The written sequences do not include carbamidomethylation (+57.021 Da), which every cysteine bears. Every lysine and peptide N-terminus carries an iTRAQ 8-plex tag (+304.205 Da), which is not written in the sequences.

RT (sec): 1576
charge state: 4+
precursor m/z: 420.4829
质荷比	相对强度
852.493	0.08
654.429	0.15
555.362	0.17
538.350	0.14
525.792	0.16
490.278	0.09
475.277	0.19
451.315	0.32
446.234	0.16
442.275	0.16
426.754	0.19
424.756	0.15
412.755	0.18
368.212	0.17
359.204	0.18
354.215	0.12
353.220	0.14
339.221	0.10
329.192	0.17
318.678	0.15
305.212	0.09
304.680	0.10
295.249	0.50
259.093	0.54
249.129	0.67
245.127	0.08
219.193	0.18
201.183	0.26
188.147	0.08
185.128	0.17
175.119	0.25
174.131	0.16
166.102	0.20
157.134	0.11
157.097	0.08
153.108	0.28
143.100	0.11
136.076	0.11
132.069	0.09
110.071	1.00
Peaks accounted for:
* 175.119 = y(1) +R
* 359.204 = y(3) +PS
* 446.234 = y(4) +S
* 353.220 = b(3)²⁺ +RPF
* 852.493 = b(4) +F
* 426.754 = b(4)²⁺
* 475.277 = b(5)²⁺ +P
* 245.127 = y(2)-NH3
* 110.071 = H immonium
* 305.212 = cleaved tag
Peptide call: RPFFPFHSPSR
Confidence: high, 99%
Precursor error: -1.3 ppm | Share of listed intensity explained: 29% | Bond coverage: 6 of 10 | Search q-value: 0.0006

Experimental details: The digest was prepared with trypsin. Instrument for these spectra: Q Exactive.